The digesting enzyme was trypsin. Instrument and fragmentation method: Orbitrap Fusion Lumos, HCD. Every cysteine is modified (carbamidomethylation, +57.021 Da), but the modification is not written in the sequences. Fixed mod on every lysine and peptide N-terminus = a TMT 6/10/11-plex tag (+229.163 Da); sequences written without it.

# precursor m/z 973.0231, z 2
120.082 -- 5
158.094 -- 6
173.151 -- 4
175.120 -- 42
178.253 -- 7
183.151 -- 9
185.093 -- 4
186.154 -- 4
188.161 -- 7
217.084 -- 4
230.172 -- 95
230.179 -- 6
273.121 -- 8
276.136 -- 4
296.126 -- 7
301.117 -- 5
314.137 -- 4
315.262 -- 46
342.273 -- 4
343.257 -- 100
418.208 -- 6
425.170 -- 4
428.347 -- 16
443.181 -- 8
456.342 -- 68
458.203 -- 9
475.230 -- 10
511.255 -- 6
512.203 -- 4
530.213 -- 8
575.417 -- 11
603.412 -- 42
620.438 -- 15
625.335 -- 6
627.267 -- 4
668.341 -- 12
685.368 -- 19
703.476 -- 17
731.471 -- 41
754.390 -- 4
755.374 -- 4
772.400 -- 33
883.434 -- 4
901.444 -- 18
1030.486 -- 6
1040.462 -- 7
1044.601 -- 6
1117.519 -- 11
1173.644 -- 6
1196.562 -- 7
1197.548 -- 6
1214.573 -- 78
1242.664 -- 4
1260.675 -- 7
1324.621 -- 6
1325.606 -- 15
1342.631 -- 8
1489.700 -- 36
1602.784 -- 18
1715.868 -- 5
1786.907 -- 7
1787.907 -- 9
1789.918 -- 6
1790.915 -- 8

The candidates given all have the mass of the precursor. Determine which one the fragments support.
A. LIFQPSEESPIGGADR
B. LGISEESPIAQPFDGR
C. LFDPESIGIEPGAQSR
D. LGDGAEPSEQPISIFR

(A)
Matched fragment ions of the b and y series: 19 for A, 3 for B, 3 for C and 5 for D.

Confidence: 0.99
What each peak is:
120.082 imm F
158.094 y1-NH3
175.120 y1
185.093 internal PS
217.084 internal SE
230.172 whole tag
273.121 y2-NH3
276.136 internal FQ
296.126 internal PSE-H2O
301.117 internal GGAD
314.137 internal PSE
315.262 a1
343.257 b1
418.208 y4
428.347 a2
443.181 internal PSEE
456.342 b2
458.203 y5-NH3
475.230 y5
511.255 internal PIGGAD
530.213 internal PSEES
575.417 a3
603.412 b3
627.267 internal PSEESP
668.341 y7-NH3
685.368 y7
703.476 a4
731.471 b4
754.390 y8-H2O
755.374 y8-NH3
772.400 y8
883.434 y9-H2O
901.444 y9
1030.486 y10
1044.601 b7
1117.519 y11
1173.644 b8
1196.562 y12-H2O
1197.548 y12-NH3
1214.573 y12
1242.664 b9-H2O
1260.675 b9
1324.621 y13-H2O
1325.606 y13-NH3
1342.631 y13
1489.700 y14
1602.784 y15